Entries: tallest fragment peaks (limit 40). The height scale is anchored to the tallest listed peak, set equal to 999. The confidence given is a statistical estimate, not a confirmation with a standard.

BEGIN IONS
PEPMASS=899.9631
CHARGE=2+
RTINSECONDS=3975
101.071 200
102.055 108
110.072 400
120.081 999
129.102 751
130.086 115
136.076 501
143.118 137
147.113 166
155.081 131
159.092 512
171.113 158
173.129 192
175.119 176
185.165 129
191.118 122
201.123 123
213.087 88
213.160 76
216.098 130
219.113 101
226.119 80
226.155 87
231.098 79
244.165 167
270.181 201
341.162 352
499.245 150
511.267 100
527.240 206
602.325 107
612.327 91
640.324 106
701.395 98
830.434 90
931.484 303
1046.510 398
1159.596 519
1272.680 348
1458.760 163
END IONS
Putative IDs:
#1 PGWWLLDTEVGEIQR - 0.99
Formula: C83H123N21O24 | Precursor error: +3.7 ppm | Matched intensity: 45% | Bonds covered: 10 of 14 | Precursor neutral mass: 1797.912 Da | Residues whose order the peaks leave open: P1-G2, G11-Q14
Ions assigned: y1+ 175.119; y5+ 602.325; y6+ 701.395; y7+ 830.434; y8+ 931.484; y9+ 1046.510; y10+ 1159.596; y11+ 1272.680; y12+ 1458.760; b2+ 155.081; b3+ 341.162; b4+ 527.240; b5+ 640.324; a4+ 499.245; a5+ 612.327; imm Q 101.071; imm E 102.055; imm W 159.092

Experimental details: Proteins were subjected to digestion with trypsin. Tandem mass spectra were obtained on Q Exactive HF-X.